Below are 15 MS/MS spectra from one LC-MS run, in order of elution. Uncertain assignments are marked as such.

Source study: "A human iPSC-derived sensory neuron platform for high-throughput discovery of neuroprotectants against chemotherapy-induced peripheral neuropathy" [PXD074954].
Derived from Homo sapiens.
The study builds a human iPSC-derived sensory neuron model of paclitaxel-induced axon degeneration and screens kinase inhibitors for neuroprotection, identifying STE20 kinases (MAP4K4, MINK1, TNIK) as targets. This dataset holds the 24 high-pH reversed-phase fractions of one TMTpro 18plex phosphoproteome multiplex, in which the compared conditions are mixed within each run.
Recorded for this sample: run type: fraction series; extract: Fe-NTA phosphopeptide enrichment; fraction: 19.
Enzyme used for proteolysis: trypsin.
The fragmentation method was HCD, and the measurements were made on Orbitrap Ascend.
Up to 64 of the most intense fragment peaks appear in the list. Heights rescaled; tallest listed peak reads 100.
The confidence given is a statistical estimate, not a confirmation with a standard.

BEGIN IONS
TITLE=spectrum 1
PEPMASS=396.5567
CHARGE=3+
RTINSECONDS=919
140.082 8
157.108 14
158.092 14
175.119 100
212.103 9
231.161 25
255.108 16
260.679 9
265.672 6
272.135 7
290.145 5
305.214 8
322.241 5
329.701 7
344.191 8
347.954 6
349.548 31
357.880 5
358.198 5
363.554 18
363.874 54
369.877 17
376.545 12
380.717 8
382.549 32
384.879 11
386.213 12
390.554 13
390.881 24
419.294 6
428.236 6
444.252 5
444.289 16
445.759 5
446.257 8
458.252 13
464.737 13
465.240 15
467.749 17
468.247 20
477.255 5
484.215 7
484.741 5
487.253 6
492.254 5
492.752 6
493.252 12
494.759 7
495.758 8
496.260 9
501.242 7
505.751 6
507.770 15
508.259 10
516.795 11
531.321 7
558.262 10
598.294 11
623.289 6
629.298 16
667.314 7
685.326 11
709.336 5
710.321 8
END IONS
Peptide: [TMTpro]-RSPDRD[Dehydrated]R, 0.85; else anything else, 0.15
Peak annotations: 157.108 is y1-H2O, 158.092 is y1-NH3, 175.119 is y1, 231.161 is b1++, 255.108 is y2-NH3, 265.672 is b2-H2O++, 272.135 is y2, 305.214 is tag ion, 380.717 is b4++, 390.554 is precursor-H2O+++, 390.881 is precursor-NH3+++, 428.236 is y3, 531.321 is b2-NH3, 623.289 is y5-NH3, 709.336 is y6-H2O, 710.321 is y6-NH3

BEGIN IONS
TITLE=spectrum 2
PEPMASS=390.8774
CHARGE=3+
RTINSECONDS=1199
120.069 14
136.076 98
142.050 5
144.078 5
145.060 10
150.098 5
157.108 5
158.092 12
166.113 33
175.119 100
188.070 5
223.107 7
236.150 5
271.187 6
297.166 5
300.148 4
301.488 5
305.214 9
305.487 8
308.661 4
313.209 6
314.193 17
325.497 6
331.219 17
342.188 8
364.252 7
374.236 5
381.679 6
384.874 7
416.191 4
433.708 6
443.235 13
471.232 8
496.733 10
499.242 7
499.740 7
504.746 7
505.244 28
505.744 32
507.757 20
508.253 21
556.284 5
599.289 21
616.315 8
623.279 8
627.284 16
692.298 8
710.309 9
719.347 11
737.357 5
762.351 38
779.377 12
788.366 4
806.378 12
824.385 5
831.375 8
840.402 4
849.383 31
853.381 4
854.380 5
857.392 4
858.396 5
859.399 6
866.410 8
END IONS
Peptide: [TMTpro]-SYS[Dehydrated]SERR, 0.45; else [TMTpro]-SYSS[Dehydrated]ERR, 0.45
Same sequence; the site is what is uncertain.
Peak annotations (first sequence): 136.076 is immonium Y, 157.108 is y1-H2O, 158.092 is y1-NH3, 166.113 is y2++, 175.119 is y1, 300.148 is y5-NH3++, 305.214 is tag ion, 308.661 is y5++, 313.209 is y2-H2O, 314.193 is y2-NH3, 331.219 is y2, 364.252 is a1, 381.679 is y6-NH3++, 384.874 is precursor-H2O+++, 443.235 is y3-NH3, 599.289 is y5-NH3, 616.315 is y5, 762.351 is y6-NH3, 779.377 is y6, 840.402 is b5

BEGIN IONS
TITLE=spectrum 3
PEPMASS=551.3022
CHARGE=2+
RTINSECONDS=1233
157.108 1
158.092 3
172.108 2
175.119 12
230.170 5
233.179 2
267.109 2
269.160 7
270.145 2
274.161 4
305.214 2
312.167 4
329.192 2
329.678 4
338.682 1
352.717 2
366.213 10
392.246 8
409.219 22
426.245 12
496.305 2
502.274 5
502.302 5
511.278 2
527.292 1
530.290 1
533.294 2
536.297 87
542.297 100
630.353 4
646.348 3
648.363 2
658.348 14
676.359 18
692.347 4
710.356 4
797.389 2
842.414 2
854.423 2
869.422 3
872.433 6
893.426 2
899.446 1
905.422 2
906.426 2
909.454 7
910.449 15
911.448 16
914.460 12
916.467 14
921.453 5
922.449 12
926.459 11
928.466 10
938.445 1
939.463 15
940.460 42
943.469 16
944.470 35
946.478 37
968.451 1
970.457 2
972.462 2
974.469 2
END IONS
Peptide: [TMTpro]-SS[Dehydrated]SQPPGR, 0.85; else [TMTpro]-SSS[Dehydrated]QPPGR, 0.05
Same sequence; the site is what is uncertain.
Peak annotations (first sequence): 157.108 is y1-H2O, 158.092 is y1-NH3, 175.119 is y1, 305.214 is tag ion, 312.167 is y3-NH3, 329.192 is y3, 392.246 is b1, 409.219 is y4-NH3, 426.245 is y4, 530.290 is b3-H2O, 542.297 is precursor-H2O++, 648.363 is a4, 658.348 is b4-H2O, 676.359 is b4, 692.347 is y7-H2O, 710.356 is y7, 910.449 is b7-NH3, 911.448 is b7-NH3 M+1

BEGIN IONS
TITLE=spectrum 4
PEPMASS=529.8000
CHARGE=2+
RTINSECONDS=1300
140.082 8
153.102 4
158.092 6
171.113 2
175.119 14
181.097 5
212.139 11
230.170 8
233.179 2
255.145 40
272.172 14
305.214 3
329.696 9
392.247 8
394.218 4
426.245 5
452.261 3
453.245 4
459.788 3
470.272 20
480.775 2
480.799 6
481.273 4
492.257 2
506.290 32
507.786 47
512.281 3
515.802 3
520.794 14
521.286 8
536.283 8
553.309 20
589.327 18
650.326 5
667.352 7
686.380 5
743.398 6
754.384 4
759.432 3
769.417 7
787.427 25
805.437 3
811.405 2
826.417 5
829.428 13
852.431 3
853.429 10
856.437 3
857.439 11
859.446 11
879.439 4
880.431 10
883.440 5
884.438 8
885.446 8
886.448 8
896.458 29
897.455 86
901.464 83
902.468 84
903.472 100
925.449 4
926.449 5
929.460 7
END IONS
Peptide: [TMTpro]-SNT[Dehydrated]PTPR, 0.90
Peak annotations: 158.092 is y1-NH3, 175.119 is y1, 255.145 is y2-NH3, 272.172 is y2, 305.214 is tag ion, 392.247 is b1, 452.261 is y4-H2O, 453.245 is y4-NH3, 470.272 is y4, 506.290 is b2, 520.794 is precursor-H2O++, 521.286 is precursor-NH3++, 536.283 is y5-NH3, 553.309 is y5, 589.327 is b3, 650.326 is y6-NH3, 667.352 is y6, 686.380 is b4, 759.432 is a5, 769.417 is b5-H2O, 787.427 is b5

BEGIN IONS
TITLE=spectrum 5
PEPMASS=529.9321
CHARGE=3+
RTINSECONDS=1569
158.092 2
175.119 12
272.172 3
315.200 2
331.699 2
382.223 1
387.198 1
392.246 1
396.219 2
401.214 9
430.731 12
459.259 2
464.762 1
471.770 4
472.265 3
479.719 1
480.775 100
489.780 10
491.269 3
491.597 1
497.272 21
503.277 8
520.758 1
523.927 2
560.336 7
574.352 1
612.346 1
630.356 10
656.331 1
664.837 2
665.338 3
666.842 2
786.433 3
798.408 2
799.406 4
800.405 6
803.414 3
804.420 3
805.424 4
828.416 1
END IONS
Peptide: [TMTpro]-GSGRES[Phospho]PSLASR, 0.70; else anything else, 0.30
Peak annotations: 158.092 is y1-NH3, 175.119 is y1, 331.699 is b4++, 396.219 is b5++, 430.731 is b6-H3PO4++, 479.719 is b6++, 497.272 is precursor-H3PO4+++, 523.927 is precursor-H2O+++, 612.346 is y6-H2O, 630.356 is y6, 828.416 is y8-H3PO4

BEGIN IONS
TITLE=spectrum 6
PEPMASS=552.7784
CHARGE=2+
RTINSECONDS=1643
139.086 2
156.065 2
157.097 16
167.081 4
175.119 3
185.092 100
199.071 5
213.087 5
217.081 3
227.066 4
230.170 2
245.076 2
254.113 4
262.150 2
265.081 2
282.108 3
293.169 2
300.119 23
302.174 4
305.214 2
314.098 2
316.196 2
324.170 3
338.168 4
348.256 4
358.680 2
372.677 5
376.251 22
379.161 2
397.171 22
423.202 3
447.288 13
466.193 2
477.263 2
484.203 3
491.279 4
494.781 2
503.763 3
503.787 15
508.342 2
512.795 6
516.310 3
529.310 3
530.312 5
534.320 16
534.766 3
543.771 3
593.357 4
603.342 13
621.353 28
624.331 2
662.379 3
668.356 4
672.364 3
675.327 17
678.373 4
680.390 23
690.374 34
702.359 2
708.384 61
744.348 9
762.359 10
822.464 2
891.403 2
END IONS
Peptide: [TMTpro]-AASSSPDS[Dehydrated]P, 0.90
Peak annotations: 167.081 is y2-H2O, 185.092 is y2, 213.087 is int. PD, 282.108 is y3-H2O, 300.119 is y3, 305.214 is tag ion, 348.256 is a1, 376.251 is b1, 379.161 is y4-H2O, 397.171 is y4, 447.288 is b2, 466.193 is y5-H2O, 484.203 is y5, 516.310 is b3-H2O, 534.320 is b3, 543.771 is precursor-H2O++, 593.357 is a4, 603.342 is b4-H2O, 621.353 is b4, 680.390 is a5, 690.374 is b5-H2O, 708.384 is b5

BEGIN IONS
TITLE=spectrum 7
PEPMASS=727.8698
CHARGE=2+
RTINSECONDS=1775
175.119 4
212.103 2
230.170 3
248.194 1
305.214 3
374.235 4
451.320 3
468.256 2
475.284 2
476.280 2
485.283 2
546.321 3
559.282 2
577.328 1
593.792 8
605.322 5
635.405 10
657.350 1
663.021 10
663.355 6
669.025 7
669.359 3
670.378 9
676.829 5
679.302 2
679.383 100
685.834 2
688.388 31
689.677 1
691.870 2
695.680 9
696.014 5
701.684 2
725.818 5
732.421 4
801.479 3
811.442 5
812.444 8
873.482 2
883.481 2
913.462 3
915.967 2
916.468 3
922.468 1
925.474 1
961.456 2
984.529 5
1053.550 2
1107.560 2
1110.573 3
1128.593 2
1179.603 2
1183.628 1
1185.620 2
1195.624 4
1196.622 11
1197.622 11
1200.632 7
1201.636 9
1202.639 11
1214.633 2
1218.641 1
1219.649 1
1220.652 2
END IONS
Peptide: [TMTpro]-S[Phospho]TAPAASPNVR, 0.70; else [TMTpro]-ST[Phospho]APAASPNVR, 0.10; else [TMTpro]-STAPAAS[Phospho]PNVR, 0.10; else anything else, 0.10
Same sequence; the site is what is uncertain.
Peak annotations (first sequence): 175.119 is y1, 305.214 is tag ion, 468.256 is y4-NH3, 475.284 is b2-H3PO4, 485.283 is y4, 546.321 is b3-H3PO4, 811.442 is y8

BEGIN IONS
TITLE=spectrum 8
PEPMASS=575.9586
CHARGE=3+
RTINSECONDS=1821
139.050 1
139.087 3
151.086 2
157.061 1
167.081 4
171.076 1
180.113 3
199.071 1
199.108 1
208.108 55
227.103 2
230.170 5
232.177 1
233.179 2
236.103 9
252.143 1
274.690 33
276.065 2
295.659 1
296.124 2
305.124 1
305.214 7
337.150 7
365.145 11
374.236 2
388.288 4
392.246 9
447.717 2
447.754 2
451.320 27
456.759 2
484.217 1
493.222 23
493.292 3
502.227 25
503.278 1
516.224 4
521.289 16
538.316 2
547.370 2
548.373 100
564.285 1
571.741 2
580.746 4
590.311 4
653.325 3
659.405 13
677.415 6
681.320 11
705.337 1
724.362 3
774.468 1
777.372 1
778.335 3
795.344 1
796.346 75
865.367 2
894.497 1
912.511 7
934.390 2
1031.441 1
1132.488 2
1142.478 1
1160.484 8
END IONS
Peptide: no reliable match

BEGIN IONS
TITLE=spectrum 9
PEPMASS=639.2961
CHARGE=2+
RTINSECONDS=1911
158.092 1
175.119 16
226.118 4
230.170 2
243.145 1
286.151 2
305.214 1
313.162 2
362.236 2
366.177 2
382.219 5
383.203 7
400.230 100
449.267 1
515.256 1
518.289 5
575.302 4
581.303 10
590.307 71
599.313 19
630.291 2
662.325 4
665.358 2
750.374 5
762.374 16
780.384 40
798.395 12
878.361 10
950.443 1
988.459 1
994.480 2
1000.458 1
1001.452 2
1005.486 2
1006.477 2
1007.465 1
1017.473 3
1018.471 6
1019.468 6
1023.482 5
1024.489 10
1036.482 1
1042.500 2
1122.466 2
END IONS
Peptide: [TMTpro]-GSS[Phospho]FDPQR, 0.98
Peak annotations: 158.092 is y1-NH3, 175.119 is y1, 226.118 is int. PQ, 286.151 is y2-NH3, 305.214 is tag ion, 362.236 is b1, 366.177 is y6-H3PO4++, 382.219 is y3-H2O, 383.203 is y3-NH3, 400.230 is y3, 449.267 is b2, 515.256 is y4, 518.289 is b3-H3PO4, 590.307 is precursor-H3PO4++, 630.291 is precursor-H2O++, 662.325 is y5, 665.358 is b4-H3PO4, 780.384 is b5-H3PO4, 878.361 is b5, 1005.486 is b7-H3PO4

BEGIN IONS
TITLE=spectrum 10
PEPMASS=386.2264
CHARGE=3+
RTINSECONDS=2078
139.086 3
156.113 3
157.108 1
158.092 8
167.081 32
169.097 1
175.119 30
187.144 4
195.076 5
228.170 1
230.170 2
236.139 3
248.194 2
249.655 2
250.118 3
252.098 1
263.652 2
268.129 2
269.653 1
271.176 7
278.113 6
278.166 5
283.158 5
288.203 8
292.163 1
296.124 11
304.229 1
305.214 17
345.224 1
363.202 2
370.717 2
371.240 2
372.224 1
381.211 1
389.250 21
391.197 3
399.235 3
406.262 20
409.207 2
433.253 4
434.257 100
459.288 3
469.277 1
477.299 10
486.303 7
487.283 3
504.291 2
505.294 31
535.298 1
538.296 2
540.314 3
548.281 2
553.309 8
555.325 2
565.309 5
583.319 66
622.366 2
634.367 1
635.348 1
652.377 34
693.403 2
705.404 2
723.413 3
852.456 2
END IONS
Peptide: [TMTpro]-EAPS[Dehydrated]PTLR, 0.90
Peak annotations: 139.086 is int. PS[Dehydrated]-CO, 157.108 is y1-H2O, 158.092 is y1-NH3, 167.081 is int. PS[Dehydrated], 169.097 is int. AP, 175.119 is y1, 250.118 is int. S[Dehydrated]PT-H2O, 268.129 is int. S[Dehydrated]PT, 269.653 is y5-NH3++, 271.176 is y2-NH3, 278.166 is y5++, 288.203 is y2, 305.214 is tag ion, 371.240 is y3-H2O, 372.224 is y3-NH3, 381.211 is int. S[Dehydrated]PTL, 389.250 is y3, 406.262 is a1, 434.257 is b1, 469.277 is y4-NH3, 477.299 is a2, 486.303 is y4, 487.283 is b2-H2O, 505.294 is b2, 538.296 is y5-NH3, 555.325 is y5, 634.367 is y6-H2O, 635.348 is y6-NH3, 652.377 is y6, 705.404 is y7-H2O, 723.413 is y7

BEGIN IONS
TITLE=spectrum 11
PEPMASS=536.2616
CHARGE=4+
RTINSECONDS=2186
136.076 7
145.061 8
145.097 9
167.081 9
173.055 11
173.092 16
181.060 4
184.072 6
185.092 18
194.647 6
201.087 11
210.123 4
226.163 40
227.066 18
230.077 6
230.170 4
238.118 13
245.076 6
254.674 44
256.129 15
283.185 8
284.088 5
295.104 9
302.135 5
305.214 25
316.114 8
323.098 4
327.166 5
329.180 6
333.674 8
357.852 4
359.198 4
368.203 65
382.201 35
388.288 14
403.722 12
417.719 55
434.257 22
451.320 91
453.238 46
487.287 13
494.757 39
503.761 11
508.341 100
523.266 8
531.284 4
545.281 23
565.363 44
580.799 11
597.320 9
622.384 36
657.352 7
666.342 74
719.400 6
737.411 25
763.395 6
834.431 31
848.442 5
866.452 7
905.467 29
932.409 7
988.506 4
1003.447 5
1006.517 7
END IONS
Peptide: [TMTpro]-EYS[Phospho]PAATTAEN[Deamidated]GGGK[TMTpro], 0.90
Peak annotations: 136.076 is immonium Y, 145.061 is int. N[Deamidated]G-CO, 145.097 is int. AT-CO, 173.055 is int. N[Deamidated]G, 173.092 is int. AT, 201.087 is int. AE, 226.163 is y1++, 227.066 is int. EN[Deamidated]-H2O, 230.077 is int. N[Deamidated]GG, 245.076 is int. EN[Deamidated], 254.674 is y2++, 283.185 is y3++, 302.135 is int. TAE, 305.214 is tag ion, 316.114 is int. AEN[Deamidated], 434.257 is b1, 451.320 is y1, 508.341 is y2, 565.363 is y3, 597.320 is b2, 622.384 is y4, 666.342 is b3-H3PO4, 737.411 is y5, 763.395 is b4-H3PO4, 834.431 is b5-H3PO4, 848.442 is y6-H2O, 866.452 is y6, 905.467 is b6-H3PO4, 932.409 is b5, 1003.447 is b6, 1006.517 is b7-H3PO4

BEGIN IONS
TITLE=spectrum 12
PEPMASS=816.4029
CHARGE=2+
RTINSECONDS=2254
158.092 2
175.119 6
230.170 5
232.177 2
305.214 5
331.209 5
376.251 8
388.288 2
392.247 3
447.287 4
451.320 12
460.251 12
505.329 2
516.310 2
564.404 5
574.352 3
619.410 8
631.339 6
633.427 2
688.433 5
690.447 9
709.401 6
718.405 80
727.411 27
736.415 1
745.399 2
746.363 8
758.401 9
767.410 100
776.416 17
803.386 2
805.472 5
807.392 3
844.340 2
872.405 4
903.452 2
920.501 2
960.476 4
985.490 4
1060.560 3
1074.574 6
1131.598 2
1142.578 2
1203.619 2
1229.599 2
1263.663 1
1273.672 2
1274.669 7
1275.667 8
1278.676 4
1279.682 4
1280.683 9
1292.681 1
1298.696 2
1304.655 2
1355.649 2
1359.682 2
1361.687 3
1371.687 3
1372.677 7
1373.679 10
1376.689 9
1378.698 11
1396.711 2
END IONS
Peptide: [TMTpro]-SLS[Phospho]GTQVDEGVR, 0.90
Peak annotations: 158.092 is y1-NH3, 175.119 is y1, 305.214 is tag ion, 331.209 is y3, 392.247 is b1, 460.251 is y4, 505.329 is b2, 574.352 is b3-H3PO4, 767.410 is precursor-H3PO4++, 807.392 is precursor-H2O++, 903.452 is y8, 960.476 is y9, 1074.574 is b8-H3PO4, 1142.578 is y11-H3PO4, 1203.619 is b9-H3PO4

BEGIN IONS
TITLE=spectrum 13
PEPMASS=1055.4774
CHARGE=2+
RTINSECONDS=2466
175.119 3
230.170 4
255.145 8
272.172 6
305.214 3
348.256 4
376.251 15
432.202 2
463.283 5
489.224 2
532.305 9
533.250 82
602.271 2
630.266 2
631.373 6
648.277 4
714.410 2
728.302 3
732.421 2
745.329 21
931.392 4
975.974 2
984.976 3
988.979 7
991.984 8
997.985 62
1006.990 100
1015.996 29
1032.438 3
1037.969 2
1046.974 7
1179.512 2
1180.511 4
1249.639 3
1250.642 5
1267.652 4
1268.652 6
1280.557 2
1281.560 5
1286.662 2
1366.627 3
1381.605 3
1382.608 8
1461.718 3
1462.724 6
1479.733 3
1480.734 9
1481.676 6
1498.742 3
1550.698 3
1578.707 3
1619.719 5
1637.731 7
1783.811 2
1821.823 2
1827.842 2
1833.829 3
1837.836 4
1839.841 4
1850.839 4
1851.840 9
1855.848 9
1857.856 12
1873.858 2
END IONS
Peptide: [TMTpro]-ASSVTT[Phospho]FTGEPN[Deamidated]TC[Carbamidomethyl]PR, 0.75; else anything else, 0.25
Peak annotations: 175.119 is y1, 255.145 is y2-NH3, 272.172 is y2, 305.214 is tag ion, 348.256 is a1, 376.251 is b1, 432.202 is y3, 463.283 is b2, 532.305 is b3-H2O, 533.250 is y4, 630.266 is y5-H2O, 631.373 is b4-H2O, 648.277 is y5, 728.302 is y6-NH3, 732.421 is b5-H2O, 745.329 is y6, 931.392 is y8, 1032.438 is y9, 1046.974 is precursor-NH3++, 1179.512 is y10, 1267.652 is b10-H3PO4, 1479.733 is b12-H3PO4

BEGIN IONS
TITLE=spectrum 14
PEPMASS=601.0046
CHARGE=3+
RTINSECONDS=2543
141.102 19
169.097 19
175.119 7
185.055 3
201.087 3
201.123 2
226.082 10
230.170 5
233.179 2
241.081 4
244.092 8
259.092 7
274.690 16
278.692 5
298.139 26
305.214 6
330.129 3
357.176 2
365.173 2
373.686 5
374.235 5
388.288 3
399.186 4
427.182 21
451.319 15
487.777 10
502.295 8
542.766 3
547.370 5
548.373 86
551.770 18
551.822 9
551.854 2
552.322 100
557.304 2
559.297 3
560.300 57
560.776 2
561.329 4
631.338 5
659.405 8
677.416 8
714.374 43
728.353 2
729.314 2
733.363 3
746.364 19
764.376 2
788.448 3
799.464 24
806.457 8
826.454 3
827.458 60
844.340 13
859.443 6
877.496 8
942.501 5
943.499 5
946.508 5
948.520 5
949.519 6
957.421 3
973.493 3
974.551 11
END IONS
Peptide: [TMTpro]-AS[Dehydrated]DPGLPAEEPK[TMTpro], 0.80; else [TMTpro]-ASD[Dehydrated]PGLPAEEPK[TMTpro], 0.05; else anything else, 0.15
Same sequence; the site is what is uncertain.
Peak annotations (first sequence): 141.102 is int. PA-CO, 169.097 is int. PA, 185.055 is int. S[Dehydrated]D, 201.087 is int. AE, 241.081 is int. EE-H2O, 259.092 is int. EE, 274.690 is y2++, 298.139 is int. PAE, 305.214 is tag ion, 330.129 is int. AEE, 427.182 is int. PAEE, 451.319 is y1, 487.777 is y6++, 548.373 is y2, 560.300 is b3, 659.405 is y3-H2O, 677.416 is y3, 714.374 is b5, 788.448 is y4-H2O, 799.464 is a6, 806.457 is y4, 827.458 is b6, 877.496 is y5, 974.551 is y6

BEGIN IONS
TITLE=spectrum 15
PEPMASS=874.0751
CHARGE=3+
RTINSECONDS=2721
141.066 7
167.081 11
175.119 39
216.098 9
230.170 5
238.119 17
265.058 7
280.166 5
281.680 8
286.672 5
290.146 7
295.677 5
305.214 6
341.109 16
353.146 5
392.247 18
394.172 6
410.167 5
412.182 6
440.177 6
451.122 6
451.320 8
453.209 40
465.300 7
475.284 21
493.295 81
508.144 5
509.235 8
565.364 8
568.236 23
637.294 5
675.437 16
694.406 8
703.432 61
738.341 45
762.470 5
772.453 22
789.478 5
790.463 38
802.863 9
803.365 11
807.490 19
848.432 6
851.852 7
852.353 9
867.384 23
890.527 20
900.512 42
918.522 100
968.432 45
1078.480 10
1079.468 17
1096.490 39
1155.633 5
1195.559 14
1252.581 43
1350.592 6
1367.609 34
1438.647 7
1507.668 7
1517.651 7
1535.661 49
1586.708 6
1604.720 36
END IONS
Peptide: [TMTpro]-STPLSQPS[Phospho]AN[Deamidated]GVQTEGLDYDR, 0.90
Peak annotations: 175.119 is y1, 216.098 is int. SQ, 265.058 is int. PS[Phospho], 290.146 is y2, 305.214 is tag ion, 392.247 is b1, 451.122 is int. PS[Phospho]AN[Deamidated], 453.209 is y3, 465.300 is a2, 475.284 is b2-H2O, 493.295 is b2, 508.144 is int. PS[Phospho]AN[Deamidated]G, 568.236 is y4, 675.437 is a4, 703.432 is b4, 738.341 is y6, 762.470 is a5, 772.453 is b5-H2O, 790.463 is b5, 802.863 is y15-H3PO4++, 803.365 is y15-H3PO4++ M+1, 851.852 is y15++, 852.353 is y15++ M+1, 867.384 is y7, 890.527 is a6, 900.512 is b6-H2O, 918.522 is b6, 968.432 is y8, 1078.480 is y9-H2O, 1079.468 is y9-NH3, 1096.490 is y9, 1155.633 is b9-H3PO4, 1195.559 is y10, 1252.581 is y11, 1350.592 is y12-NH3, 1367.609 is y12, 1438.647 is y13, 1507.668 is y14-H3PO4, 1604.720 is y15-H3PO4